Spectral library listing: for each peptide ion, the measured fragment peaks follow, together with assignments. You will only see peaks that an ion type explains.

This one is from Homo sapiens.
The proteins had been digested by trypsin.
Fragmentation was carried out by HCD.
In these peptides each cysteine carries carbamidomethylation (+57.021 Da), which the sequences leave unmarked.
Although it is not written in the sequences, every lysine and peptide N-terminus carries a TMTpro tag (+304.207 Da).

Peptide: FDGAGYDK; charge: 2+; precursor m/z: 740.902
136.075 -- 67 imm Y
305.215 -- 521 intact tag
424.290 -- 267 a_1
451.321 -- 999 y_1
452.284 -- 410 b_1
566.349 -- 357 y_2
567.310 -- 912 b_2
624.332 -- 246 b_3
667.374 -- 228 a_4
695.370 -- 312 b_4
729.412 -- 182 y_3
731.896 -- 43 prec-H2O++
752.391 -- 350 b_5
786.433 -- 427 y_4
857.476 -- 125 y_5
914.491 -- 686 y_6
1029.514 -- 311 y_7
1030.483 -- 552 b_7
Probability correct: 99%